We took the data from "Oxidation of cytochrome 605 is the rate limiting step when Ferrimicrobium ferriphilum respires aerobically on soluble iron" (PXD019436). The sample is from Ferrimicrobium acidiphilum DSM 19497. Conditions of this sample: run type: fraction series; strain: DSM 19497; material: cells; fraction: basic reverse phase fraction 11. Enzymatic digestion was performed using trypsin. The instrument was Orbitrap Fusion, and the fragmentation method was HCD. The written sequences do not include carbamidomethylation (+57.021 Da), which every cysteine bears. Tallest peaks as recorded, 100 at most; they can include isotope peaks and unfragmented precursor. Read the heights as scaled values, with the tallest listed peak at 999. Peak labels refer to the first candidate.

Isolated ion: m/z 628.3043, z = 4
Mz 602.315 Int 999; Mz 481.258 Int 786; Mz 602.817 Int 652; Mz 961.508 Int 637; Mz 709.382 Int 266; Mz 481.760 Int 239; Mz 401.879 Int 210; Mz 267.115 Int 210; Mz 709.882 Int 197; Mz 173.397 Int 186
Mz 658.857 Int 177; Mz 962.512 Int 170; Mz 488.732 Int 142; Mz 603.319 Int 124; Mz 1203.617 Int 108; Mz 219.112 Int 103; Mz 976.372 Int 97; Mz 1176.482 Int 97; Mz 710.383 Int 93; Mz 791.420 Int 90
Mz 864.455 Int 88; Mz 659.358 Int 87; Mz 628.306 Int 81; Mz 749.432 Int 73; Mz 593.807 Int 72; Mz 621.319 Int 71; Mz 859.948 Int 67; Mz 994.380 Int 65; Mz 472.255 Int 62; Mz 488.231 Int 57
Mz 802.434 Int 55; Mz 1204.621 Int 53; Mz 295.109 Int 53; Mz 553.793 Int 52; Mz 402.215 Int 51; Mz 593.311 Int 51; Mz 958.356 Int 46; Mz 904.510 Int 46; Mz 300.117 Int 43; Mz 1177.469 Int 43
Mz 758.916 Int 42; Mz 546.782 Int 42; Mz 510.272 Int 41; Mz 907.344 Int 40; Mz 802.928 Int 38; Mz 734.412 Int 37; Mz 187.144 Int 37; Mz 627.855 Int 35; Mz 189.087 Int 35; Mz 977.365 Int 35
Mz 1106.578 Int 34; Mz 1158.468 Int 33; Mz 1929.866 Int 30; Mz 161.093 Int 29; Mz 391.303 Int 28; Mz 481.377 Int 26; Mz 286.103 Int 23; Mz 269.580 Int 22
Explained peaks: y11²⁺ = 602.315 | y11²⁺ isotope = 602.817 | y13²⁺ = 709.382 | y11³⁺ = 401.879 | y13²⁺ isotope = 709.882 | y12²⁺ = 658.857 | y11²⁺ 2nd isotope = 603.319 | y11 = 1203.617 | b10-H2O = 976.372 | b12-H2O = 1176.482 | y13²⁺ 2nd isotope = 710.383 | y7 = 791.420 | y12²⁺ isotope = 659.358 | precursor⁴⁺ = 628.306 | y11-NH3²⁺ = 593.807 | y5 = 621.319 | y16²⁺ = 859.948 | b10 = 994.380 | y15²⁺ = 802.434 | y11 isotope = 1204.621 | y10²⁺ = 553.793 | y11³⁺ isotope = 402.215 | y11-H2O²⁺ = 593.311 | y8 = 904.510 | int(PSN(deam)) = 300.117 | b12-NH3 = 1177.469 | y14²⁺ = 758.916 | y9²⁺ = 510.272 | b9 = 907.344 | y6 = 734.412 | b2 = 189.087 | y10 = 1106.578 | a2 = 161.093 | b3-H2O = 286.103
Top hit: STN(deam)GGTSWDSVTLPSN(deam)LGLHAHTR (95%)
Modifications: deamidation on N3 and deamidation on N16
Molecular formula: C106H164N32O39
Calculated monoisotopic mass: 2509.1833 Da
Precursor mass error: +1.9 ppm
Share of listed intensity explained: 57%
Bond coverage: 13 of 23
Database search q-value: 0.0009
Protein match: Ycf48-like protein (hcf1361, A0A0D8FWB3)
Organism: Ferrimicrobium acidiphilum
Stretches of unproven order: S1-T2, N3-W8, H20-R24